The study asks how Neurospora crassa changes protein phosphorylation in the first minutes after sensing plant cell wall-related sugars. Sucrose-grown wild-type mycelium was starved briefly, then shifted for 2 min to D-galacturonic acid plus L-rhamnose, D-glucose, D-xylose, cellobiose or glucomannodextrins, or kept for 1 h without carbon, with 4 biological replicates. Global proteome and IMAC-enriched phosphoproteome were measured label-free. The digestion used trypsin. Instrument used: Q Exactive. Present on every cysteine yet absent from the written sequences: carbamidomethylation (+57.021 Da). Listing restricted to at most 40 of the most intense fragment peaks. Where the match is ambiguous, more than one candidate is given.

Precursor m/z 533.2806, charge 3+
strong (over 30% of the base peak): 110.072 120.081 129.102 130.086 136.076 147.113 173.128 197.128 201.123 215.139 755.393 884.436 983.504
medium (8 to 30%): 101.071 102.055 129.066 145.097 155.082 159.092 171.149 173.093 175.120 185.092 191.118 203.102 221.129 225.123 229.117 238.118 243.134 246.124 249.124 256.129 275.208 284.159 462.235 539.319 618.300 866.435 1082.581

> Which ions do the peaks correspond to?
147.113: y1 +K, 275.208: y2 +K, 539.319: y4 +TY, 755.393: y6 +SE, 884.436: y7 +E, 983.504: y8 +V, 1082.581: y9 +V, 243.134: b2 +EL, 129.102: y1-H2O, 130.086: y1-NH3, 225.123: b2-H2O, 102.055: a1, 215.139: a2, 136.076: immonium Y

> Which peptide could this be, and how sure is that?
ELATTVVESETYKK
Reliability: high

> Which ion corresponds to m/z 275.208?
Peak m/z 275.208 -> y2: the last 2 residues (KK), charge 1+.